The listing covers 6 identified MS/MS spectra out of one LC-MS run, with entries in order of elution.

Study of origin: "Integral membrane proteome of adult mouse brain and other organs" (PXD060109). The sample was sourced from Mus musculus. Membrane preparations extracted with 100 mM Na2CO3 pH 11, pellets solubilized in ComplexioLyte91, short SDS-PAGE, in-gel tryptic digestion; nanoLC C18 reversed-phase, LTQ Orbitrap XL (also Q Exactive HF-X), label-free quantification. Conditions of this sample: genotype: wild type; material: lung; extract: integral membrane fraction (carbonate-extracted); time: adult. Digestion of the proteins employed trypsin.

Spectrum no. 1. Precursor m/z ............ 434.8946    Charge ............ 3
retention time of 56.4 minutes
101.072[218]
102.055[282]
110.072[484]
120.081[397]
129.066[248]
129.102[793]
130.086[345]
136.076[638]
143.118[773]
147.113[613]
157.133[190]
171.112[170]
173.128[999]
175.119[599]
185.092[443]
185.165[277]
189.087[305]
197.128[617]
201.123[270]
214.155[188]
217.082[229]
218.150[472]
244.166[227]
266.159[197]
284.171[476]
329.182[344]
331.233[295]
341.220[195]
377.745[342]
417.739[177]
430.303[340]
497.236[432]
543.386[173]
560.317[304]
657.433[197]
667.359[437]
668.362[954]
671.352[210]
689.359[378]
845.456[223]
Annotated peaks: 101.072 = a1 | 102.055 = immonium E | 110.072 = immonium H | 129.102 = y1-H2O | 130.086 = y1-NH3 | 136.076 = immonium Y | 147.113 = y1 | 214.155 = a2 | 266.159 = y2-H2O | 284.171 = y2 | 329.182 = b3 | 497.236 = b5-H2O | 560.317 = y4 | 671.352 = y5-H2O | 689.359 = y5 | 845.456 = y7
What it could be: {"QISEGVEYIHK": "very strong"}
Theoretical neutral mass: 1301.6616 Da; Precursor mass error: +0.3 ppm; Explained intensity: 40%; Precursor neutral mass: 1301.662 Da
Apparently also in the isolation window: DPNIVIAK/2 at m/z 435.26, with 218.150 = y2 | 331.233 = y3 | 430.303 = y4 | 543.386 = y5 | 657.433 = y6

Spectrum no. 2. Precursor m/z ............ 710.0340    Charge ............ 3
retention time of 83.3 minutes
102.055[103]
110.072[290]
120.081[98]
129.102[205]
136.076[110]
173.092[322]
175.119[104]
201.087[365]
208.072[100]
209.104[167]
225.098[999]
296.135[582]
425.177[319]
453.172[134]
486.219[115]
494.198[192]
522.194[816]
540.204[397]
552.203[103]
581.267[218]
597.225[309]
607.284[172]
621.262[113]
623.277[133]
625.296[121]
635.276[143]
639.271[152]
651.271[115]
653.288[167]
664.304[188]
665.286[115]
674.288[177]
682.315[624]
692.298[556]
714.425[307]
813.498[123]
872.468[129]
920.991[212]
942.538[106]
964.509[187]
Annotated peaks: 102.055 = immonium E | 173.092 = a2 | 175.119 = y1 | 201.087 = b2 | 714.425 = y6 | 813.498 = y7 | 872.468 = y15(2+) | 920.991 = y16(2+) | 942.538 = y8 | 964.509 = y17(2+)
What it could be: {"AESPSVQTEEKEVGLLQQR": "strong"}
Theoretical neutral mass: 2127.0808 Da; Precursor mass error: -0.3 ppm; Explained intensity: 20%; Precursor neutral mass: 2127.080 Da

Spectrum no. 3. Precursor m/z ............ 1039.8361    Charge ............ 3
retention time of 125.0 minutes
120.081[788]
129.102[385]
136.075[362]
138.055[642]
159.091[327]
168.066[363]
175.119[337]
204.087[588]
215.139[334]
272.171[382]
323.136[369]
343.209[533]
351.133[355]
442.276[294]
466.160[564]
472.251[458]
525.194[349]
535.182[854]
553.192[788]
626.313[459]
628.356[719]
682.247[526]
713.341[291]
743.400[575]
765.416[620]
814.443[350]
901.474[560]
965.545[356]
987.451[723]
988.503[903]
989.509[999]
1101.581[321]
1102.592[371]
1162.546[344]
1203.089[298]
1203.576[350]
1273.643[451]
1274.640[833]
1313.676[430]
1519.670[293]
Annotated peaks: 120.081 = immonium F | 159.091 = immonium W | 175.119 = y1 | 272.171 = y2 | 343.209 = y3 | 442.276 = y4 | 626.313 = b6 | 628.356 = y5 | 713.341 = b7 | 765.416 = y6 | 1203.089 = y22(2+) | 1313.676 = y11 | 1519.670 = b15
What it could be: {"(pyro)-QKTGLDSPTGFDSSDITANSFTVHWVAPR": "strong"}
Theoretical neutral mass: 3116.4839 Da; Precursor mass error: +0.8 ppm; Explained intensity: 29%; Precursor neutral mass: 3116.486 Da

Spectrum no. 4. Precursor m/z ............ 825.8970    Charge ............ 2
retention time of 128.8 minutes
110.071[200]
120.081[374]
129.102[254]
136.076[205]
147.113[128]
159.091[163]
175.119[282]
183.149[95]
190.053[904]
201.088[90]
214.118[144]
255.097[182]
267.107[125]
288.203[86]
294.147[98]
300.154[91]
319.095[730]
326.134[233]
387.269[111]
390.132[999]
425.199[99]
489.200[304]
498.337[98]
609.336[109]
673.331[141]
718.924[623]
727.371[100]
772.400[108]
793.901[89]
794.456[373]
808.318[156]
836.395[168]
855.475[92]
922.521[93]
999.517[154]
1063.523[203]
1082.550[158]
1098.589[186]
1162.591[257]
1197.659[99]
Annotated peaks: 110.071 = immonium H | 129.102 = y1-H2O | 136.076 = immonium Y | 147.113 = y1 | 190.053 = b1 | 201.088 = int. EA | 214.118 = int. VN | 255.097 = b2-CH4SO | 267.107 = int. HE | 294.147 = y2 | 300.154 = int. EAV | 319.095 = b2 | 326.134 = b3-CH4SO | 390.132 = b3 | 425.199 = b4-CH4SO | 489.200 = b4 | 609.336 = y5-CH4SO | 673.331 = y5 | 772.400 = y6-CH4SO | 793.901 = precursor-CH4SO(2+) | 836.395 = y6 | 999.517 = y8-CH4SO | 1063.523 = y8 | 1098.589 = y9-CH4SO | 1162.591 = y9 | 1197.659 = y10-CH4SO
What it could be: {"(ac)-M(ox)EAVVNLYHELM(ox)K": "very strong"}
Theoretical neutral mass: 1649.7793 Da; Precursor mass error: +0.1 ppm; Explained intensity: 69%; Precursor neutral mass: 1649.779 Da

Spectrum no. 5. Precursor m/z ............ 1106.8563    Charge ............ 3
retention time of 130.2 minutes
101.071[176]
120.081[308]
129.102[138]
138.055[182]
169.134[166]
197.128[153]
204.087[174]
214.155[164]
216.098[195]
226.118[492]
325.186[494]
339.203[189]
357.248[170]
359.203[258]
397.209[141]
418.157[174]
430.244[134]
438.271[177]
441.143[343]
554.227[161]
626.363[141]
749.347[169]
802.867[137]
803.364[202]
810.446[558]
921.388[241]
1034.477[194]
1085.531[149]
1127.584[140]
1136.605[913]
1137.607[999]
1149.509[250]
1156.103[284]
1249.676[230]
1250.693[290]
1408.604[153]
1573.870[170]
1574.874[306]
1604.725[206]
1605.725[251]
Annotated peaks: 129.102 = y1-H2O | 216.098 = b2 | 418.157 = b4 | 749.347 = y6 | 802.867 = y14(2+) | 803.364 = y14(2+) 13C | 921.388 = y8 | 1034.477 = y9 | 1085.531 = b20(2+) | 1149.509 = y10 | 1408.604 = y12 | 1604.725 = y14 | 1605.725 = y14 13C
What it could be: {"TNSDLVSLAKEC(cam)PGIEPVC(cam)VDLGDWDATEK": "strong"}
Theoretical neutral mass: 3317.5432 Da; Precursor mass error: +1.2 ppm; Explained intensity: 24%; Precursor neutral mass: 3317.547 Da
Apparently also in the isolation window: QIPLQSPDLEFGSGFQPQVLPTQPSPVAPSR/3 at m/z 1106.58, with 339.203 = b3 | 359.203 = y3 | 430.244 = y4 | 626.363 = y6 | 810.446 = y8 | 1136.605 = y11 | 1573.870 = y15

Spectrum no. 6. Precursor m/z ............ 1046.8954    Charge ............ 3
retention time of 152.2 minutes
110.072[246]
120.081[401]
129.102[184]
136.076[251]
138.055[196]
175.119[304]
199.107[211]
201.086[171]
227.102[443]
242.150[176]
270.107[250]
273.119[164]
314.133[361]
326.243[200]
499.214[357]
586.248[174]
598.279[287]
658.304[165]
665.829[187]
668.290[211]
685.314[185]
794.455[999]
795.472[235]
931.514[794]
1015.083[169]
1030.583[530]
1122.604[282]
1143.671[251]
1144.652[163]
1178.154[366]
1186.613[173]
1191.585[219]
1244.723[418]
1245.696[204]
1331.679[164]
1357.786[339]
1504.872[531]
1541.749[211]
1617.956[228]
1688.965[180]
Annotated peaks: 110.072 = immonium H | 120.081 = immonium F | 136.076 = immonium Y | 175.119 = y1 | 199.107 = int. PE-CO | 227.102 = int. PE | 242.150 = int. GLA | 273.119 = int. SNA | 314.133 = int. SPE | 499.214 = int. PESNA | 598.279 = int. PESNAV | 668.290 = b7-NH3 | 685.314 = b7 | 794.455 = y6 | 931.514 = y7 | 1030.583 = y8 | 1143.671 = y9 | 1178.154 = y20(2+) | 1244.723 = y10 | 1357.786 = y11 | 1504.872 = y12 | 1617.956 = y13
What it could be: {"VSPESNAVYVSM(ox)GLAIFLTLVHPFLVYR": "strong"}
Theoretical neutral mass: 3137.6624 Da; Precursor mass error: +0.6 ppm; Explained intensity: 70%; Precursor neutral mass: 3137.664 Da